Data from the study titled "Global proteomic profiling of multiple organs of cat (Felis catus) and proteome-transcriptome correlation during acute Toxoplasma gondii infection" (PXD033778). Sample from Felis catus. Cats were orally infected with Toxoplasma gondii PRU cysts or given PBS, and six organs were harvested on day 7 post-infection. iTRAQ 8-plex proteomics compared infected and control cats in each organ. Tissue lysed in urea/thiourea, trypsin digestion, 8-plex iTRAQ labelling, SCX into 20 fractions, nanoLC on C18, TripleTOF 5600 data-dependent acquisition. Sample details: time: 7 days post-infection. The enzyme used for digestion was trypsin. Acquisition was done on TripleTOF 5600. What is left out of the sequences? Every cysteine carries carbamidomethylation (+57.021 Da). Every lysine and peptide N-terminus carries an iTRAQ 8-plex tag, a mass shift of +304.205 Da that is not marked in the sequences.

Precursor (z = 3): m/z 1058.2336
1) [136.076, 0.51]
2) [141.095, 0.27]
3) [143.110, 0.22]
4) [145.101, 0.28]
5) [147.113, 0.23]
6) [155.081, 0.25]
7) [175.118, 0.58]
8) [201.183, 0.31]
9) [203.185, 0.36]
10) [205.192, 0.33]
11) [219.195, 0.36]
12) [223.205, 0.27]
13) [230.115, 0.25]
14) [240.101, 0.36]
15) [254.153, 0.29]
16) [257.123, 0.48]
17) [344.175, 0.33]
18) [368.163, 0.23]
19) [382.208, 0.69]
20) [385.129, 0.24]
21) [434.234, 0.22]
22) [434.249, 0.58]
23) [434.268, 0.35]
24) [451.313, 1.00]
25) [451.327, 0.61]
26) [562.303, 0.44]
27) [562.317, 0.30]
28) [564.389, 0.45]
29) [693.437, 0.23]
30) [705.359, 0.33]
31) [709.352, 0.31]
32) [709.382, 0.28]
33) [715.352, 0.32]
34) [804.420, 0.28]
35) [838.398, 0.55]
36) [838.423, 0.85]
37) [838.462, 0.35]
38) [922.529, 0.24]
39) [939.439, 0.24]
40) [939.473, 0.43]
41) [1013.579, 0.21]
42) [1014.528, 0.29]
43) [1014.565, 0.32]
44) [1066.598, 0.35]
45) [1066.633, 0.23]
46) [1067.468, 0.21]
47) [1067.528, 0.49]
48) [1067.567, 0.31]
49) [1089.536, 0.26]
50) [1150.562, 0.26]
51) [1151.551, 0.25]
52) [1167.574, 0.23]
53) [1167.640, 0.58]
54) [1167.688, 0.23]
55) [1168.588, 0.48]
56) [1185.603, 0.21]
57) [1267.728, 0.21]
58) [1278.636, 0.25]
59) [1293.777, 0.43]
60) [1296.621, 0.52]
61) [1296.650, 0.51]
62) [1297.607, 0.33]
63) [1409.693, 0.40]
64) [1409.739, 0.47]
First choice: EQFETQTQLLQQQVTGSTQEIK (prob. 0.99)
PTMs: only the fixed ones | Chemical formula: C123[13C]14H226N36[15N]2O47 | Mass error: -2.6 ppm | Explained intensity: 32% | Backbone bonds with an ion: 13 of 21 | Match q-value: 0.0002 | From protein: Keratin, type I cytoskeletal 20 (KRT20, A0ABI8A8U2) | Measured neutral mass: 3171.679 Da | Order not shown by the fragments: L10-V14, G16-Q19, E20-I21
Peak assignments: 434.249 b1; 451.313 y1; 562.317 b2; 693.437 y3; 709.382 b3; 838.423 b4; 939.473 b5; 1066.598 y7; 1067.528 b6; 1150.562 b7-H2O; 1151.551 b7-NH3; 1167.640 y8; 1168.588 b7; 1278.636 b8-H2O; 1296.650 b8; 1409.739 b9